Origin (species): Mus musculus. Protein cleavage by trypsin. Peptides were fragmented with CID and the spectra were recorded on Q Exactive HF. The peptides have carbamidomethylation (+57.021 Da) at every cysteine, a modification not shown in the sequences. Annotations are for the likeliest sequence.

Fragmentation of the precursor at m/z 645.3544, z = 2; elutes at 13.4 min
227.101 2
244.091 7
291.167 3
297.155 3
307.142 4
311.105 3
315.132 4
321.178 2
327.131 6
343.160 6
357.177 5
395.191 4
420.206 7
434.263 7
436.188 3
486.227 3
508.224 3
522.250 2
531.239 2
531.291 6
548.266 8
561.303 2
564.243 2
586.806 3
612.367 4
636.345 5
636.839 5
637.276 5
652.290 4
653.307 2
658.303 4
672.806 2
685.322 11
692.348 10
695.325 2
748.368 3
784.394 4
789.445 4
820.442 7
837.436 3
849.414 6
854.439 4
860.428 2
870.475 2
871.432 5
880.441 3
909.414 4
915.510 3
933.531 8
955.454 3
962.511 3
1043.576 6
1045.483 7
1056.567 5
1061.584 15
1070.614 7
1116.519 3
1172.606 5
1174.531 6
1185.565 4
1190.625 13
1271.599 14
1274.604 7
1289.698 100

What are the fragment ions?
321.178  y3
434.263  y4
692.348  y6
820.442  y7
933.531  y8
1061.584  y9
531.291  y9++
1190.625  y10
357.177  b3
1056.567  b9
915.510  y8-H2O
1043.576  y9-H2O
1172.606  y10-H2O
586.806  y10-H2O++
291.167  b5-NH3++
420.206  b7-NH3++
636.345  precursor-H2O++
636.839  precursor-NH3++
1289.698  precursor

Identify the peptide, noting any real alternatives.
VEQLKEELSSK
How sure: confident